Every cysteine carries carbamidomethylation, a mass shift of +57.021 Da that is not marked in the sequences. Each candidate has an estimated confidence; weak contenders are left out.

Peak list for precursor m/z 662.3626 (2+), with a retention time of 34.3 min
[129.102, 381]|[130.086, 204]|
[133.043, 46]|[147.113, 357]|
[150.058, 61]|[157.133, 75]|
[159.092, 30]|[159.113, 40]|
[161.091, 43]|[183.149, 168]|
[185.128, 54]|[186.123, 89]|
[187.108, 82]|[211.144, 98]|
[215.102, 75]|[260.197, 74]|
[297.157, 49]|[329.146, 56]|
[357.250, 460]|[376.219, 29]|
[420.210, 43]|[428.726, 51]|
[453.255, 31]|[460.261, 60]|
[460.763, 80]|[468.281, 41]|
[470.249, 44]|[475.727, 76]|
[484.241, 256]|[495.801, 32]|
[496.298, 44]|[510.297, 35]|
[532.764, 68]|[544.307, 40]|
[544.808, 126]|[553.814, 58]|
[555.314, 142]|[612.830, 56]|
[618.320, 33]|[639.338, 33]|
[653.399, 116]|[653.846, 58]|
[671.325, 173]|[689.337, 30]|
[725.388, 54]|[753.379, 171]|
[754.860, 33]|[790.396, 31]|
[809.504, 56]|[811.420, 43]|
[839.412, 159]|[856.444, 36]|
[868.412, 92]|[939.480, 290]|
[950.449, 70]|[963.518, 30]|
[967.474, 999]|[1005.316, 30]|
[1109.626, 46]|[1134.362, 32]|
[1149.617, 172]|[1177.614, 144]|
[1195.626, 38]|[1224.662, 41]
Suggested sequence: VDNWRPAQPLK - very high, 99%
Modifications: none | Elemental formula: C60H94N18O16 | Calculated mass: 1322.7095 Da | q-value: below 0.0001 | From protein: Carbonic anhydrase 2 (CA2, P00918) | Protein's organism: Homo sapiens | Measured neutral mass: 1322.711 Da | Termini: one end was not made by the enzyme
Ion assignments:
ion	m/z
y1-H2O	129.10
y1-NH3	130.09
y1	147.11
imm(W)	159.09
internal PL-CO	183.15
a2	187.11
internal PL	211.14
b2	215.10
y2	260.20
internal PAQ	297.16
b3	329.15
y3	357.25
b7++	420.21
internal RPAQ	453.26
y4-NH3	468.28
b8-NH3++	475.73
b8++	484.24
b9++	532.76
y9++	555.31
y10++	612.83
y6	653.40
p-NH3++	653.85
b5	671.33
y7	809.50
a7	811.42
b7	839.41
a8	939.48
b8-NH3	950.45
b8	967.47
y9	1109.63
a10	1149.62
b10	1177.61
y10	1224.66

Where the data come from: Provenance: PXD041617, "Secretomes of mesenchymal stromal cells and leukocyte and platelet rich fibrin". Sampled organism(s): Homo sapiens. Experimental condition: material: L-PRF conditioned medium; extract: conditioned medium, 3 kDa ultrafiltration. The digesting enzyme was trypsin. Precursors were fragmented using HCD; instrument: LTQ Orbitrap Elite.